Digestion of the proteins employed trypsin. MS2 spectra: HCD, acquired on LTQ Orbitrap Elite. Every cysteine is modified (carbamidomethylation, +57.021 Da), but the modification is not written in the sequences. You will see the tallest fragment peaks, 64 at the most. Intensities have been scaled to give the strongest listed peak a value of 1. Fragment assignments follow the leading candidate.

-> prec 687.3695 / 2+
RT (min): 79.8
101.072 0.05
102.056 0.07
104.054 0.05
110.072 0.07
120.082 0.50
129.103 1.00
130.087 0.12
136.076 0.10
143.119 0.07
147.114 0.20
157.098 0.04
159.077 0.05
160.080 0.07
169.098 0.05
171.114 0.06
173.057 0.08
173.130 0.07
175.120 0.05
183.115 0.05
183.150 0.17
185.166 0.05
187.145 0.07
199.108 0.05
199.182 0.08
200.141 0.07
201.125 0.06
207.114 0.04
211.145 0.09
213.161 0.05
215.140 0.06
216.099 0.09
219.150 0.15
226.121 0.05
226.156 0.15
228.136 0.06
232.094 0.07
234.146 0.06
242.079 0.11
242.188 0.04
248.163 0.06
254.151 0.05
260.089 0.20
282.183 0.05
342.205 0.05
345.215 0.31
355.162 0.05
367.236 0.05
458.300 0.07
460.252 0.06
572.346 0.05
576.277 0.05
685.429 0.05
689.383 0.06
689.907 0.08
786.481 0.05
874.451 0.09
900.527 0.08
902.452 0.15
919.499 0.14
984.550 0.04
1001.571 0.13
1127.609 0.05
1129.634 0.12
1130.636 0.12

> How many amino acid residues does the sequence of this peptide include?
13 residues long.

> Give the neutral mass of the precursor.
From (m/z − 1.00728) × 2 we get 1372.724 Da.

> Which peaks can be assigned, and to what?
y1-H2O 129.103; y1-NH3 130.087; y1 147.114; b2 173.057; a3 232.094; b3-H2O 242.079; y2 248.163; b3 260.089; y3 345.215; b4-H2O 355.162; y4 458.300; y5 572.346; y6 685.429; y7 786.481; y8 900.527; y9-NH3 984.550; y9 1001.571

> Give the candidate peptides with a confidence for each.
DGSLTNTLNLPTK, 99%

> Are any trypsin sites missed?
Missed cleavages: none.

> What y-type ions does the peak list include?
y1, y2, y3, y4, y5, y6, y7, y8 and y9.